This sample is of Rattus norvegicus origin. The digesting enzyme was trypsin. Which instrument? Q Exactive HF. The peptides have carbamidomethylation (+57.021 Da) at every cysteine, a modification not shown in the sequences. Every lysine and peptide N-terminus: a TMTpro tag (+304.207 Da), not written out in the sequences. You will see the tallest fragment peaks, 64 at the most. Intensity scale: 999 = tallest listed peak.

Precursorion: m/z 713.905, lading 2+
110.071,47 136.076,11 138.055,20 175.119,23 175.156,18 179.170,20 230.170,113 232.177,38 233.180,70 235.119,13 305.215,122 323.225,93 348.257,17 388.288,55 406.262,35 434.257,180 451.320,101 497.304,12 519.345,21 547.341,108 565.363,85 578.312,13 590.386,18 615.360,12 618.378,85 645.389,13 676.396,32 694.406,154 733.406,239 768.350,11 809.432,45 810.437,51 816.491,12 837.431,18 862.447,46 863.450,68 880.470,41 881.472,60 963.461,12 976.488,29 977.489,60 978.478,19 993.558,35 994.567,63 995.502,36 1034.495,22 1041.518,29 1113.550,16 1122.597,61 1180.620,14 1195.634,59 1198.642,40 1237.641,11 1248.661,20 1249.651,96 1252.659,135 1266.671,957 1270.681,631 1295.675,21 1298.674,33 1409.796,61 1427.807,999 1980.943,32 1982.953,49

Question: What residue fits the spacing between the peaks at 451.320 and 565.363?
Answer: Here the gap is 114.043, a match for asparagine (N) with its residue mass of 114.043.

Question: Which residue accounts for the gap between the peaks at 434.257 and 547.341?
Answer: That is a gap of 113.084, so it matches leucine or isoleucine (L/I) (residue mass 113.084).

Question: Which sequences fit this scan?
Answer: ELADENK
Confidence: 99%

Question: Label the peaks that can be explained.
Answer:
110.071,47[none] 136.076,11[none] 138.055,20[none] 175.119,23[none] 175.156,18[none] 179.170,20[none] 230.170,113[none] 232.177,38[none] 233.180,70[none] 235.119,13[none] 305.215,122[tag ion] 323.225,93[none] 348.257,17[none] 388.288,55[none] 406.262,35[a1] 434.257,180[b1] 451.320,101[y1] 497.304,12[none] 519.345,21[a2] 547.341,108[b2] 565.363,85[y2] 578.312,13[none] 590.386,18[a3] 615.360,12[none] 618.378,85[b3] 645.389,13[none] 676.396,32[y3-H2O] 694.406,154[y3] 733.406,239[b4] 768.350,11[none] 809.432,45[y4] 810.437,51[none] 816.491,12[none] 837.431,18[none] 862.447,46[b5] 863.450,68[y5-NH3] 880.470,41[y5] 881.472,60[none] 963.461,12[none] 976.488,29[b6] 977.489,60[none] 978.478,19[none] 993.558,35[y6] 994.567,63[none] 995.502,36[none] 1034.495,22[none] 1041.518,29[none] 1113.550,16[none] 1122.597,61[none] 1180.620,14[none] 1195.634,59[none] 1198.642,40[none] 1237.641,11[none] 1248.661,20[none] 1249.651,96[none] 1252.659,135[none] 1266.671,957[none] 1270.681,631[none] 1295.675,21[none] 1298.674,33[none] 1409.796,61[none] 1427.807,999[none] 1980.943,32[none] 1982.953,49[none]